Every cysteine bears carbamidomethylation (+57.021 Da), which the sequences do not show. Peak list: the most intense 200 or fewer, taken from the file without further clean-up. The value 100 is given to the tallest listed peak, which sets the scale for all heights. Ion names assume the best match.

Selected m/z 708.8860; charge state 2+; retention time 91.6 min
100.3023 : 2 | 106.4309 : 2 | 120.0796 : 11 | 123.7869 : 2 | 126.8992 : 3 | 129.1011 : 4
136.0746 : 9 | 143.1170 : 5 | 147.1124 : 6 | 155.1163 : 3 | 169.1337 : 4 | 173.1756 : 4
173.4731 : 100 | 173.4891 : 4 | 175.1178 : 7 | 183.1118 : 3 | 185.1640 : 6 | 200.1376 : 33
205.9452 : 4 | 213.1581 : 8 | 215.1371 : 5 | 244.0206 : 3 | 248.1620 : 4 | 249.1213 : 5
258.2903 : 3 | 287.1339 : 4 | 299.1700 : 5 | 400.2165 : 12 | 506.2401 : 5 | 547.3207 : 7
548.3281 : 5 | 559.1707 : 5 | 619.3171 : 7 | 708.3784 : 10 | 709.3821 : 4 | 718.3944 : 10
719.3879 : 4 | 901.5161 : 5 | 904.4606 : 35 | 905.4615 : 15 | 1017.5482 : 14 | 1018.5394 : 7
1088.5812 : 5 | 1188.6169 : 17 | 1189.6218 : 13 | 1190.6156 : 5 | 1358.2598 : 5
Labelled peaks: 175.12 y1, 215.14 b2, 287.13 int TNA, 299.17 int NAI, 400.22 b4, 506.24 y4, 619.32 y5, 718.39 y6, 904.46 y7, 905.46 y7+i, 1017.55 y8, 1088.58 y9
Rank 1: LTNAIWVLAEMR (prob. 0.99)
Elemental formula: C64H105N17O17S; Cleavages seen: 8 of 11; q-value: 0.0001

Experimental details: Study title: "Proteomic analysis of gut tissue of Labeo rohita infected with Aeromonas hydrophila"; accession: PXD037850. The sample was sourced from Labeo rohita. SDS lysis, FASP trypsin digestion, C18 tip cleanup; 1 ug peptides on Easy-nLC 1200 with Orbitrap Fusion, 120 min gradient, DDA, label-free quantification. Sample conditions: material: intestine tissue; treatment: vehicle (PBS injection); time: 48 hours post infection. Proteins were subjected to digestion with trypsin. Which instrument and fragmentation? Orbitrap Fusion and HCD.